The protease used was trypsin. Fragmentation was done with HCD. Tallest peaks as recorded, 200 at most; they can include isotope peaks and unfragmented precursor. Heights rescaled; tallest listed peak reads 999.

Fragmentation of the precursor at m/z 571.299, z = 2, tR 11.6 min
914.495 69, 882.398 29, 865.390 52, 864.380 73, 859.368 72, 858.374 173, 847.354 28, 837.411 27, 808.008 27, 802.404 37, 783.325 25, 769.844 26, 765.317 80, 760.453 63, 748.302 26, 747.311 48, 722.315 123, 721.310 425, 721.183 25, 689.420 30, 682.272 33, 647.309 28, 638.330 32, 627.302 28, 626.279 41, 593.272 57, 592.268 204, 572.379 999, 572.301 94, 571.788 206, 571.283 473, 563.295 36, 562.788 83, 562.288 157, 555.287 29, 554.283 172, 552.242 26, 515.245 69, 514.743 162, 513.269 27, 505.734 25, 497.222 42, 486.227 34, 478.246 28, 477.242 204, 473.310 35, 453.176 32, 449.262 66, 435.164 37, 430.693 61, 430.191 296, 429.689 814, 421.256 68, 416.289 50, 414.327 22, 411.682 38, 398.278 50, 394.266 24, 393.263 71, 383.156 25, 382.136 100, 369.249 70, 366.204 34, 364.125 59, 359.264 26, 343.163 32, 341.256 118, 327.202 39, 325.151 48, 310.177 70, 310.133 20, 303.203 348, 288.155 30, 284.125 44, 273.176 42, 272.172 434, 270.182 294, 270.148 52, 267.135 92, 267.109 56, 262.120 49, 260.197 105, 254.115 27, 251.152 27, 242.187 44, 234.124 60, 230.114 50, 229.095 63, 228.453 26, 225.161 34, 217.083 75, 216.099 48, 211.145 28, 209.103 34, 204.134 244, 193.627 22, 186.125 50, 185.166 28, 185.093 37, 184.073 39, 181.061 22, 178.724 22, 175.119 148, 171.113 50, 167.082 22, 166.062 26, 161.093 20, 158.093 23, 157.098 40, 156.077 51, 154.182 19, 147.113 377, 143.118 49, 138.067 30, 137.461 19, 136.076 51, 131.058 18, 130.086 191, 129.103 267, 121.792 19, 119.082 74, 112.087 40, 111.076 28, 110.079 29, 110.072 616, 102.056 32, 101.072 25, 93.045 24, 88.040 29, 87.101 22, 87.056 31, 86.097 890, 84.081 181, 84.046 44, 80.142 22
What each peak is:
ion	m/z
L/I immonium	86.10
H immonium	110.07
y1	147.11
y1-H2O	129.10
y1-NH3	130.09
K-NH3 immonium	84.08
p-H2O++	562.29
y3-H2O	341.26
y2	260.20
b3	382.14
p-H2O++ 13C	562.79
b7-H2O	765.32
a2	217.08
b8-H2O	864.38
y8++	449.26
y7	760.45
b3-H2O	364.13
b8-H2O 13C	865.39
E-H2O immonium	84.05
y2-H2O	242.19
b4-H2O	435.16
p-H2O++ 13C2	563.30
b6	682.27
b4	453.18
a1	102.06
y6	689.42
D immonium	88.04
b8	882.40
H immonium 13C	111.08
y3	359.26
Q immonium	101.07
b7	783.33
L/I immonium 13C	87.10
Call: EDHAQTTVIK [confident, 99%]
Modified residues: none
Monoisotopic mass: 1140.5775 Da
Bonds covered: 7 of 9
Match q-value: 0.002
Measured neutral mass: 1140.583 Da
Cleavage: one end was not made by the enzyme
Residues the ladder does not order: E1-D2, Q5-T6